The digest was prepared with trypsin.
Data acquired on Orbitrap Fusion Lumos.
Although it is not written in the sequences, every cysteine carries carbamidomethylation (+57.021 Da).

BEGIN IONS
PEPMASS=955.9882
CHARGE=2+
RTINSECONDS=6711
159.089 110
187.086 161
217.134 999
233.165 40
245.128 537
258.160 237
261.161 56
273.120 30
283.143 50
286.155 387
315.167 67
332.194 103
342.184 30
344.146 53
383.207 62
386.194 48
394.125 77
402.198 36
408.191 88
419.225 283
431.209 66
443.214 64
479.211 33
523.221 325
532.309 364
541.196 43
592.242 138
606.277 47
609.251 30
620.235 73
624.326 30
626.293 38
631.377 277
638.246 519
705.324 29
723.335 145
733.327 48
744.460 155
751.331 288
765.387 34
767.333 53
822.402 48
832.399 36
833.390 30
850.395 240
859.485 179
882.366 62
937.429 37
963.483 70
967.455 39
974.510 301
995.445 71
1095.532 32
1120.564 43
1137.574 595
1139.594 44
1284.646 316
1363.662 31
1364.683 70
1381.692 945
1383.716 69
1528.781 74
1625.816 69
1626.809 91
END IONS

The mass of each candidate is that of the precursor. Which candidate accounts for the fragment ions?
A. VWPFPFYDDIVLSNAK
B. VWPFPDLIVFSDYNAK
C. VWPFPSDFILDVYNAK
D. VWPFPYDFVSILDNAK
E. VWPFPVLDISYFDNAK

A, which is VWPFPFYDDIVLSNAK. The b and y ion matches total 14 for A, 7 for B, 7 for C, 8 for D and 7 for E.

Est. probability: 99%
Identified fragments:
mz,ion
159.089,immonium W
217.134,internal-PF-CO
245.128,internal-PF
258.160,a(2)
273.120,internal-SNA
286.155,b(2)
315.167,y(3)-NH3
332.194,y(3)
342.184,internal-PFP
344.146,internal-DDI
383.207,b(3)
394.125,internal-YDD
402.198,y(4)-NH3
408.191,internal-PFY
419.225,y(4)
431.209,internal-WPF
443.214,internal-DDIV
523.221,internal-PFYD
532.309,y(5)
541.196,internal-FYDD
631.377,y(6)
638.246,internal-PFYDD
744.460,y(7)
751.331,internal-PFYDDI
859.485,y(8)
974.510,y(9)
1120.564,y(10)-NH3
1137.574,y(10)
1284.646,y(11)
1364.683,y(12)-NH3
1381.692,y(12)
1528.781,y(13)
1625.816,y(14)
1626.809,y(14) isotope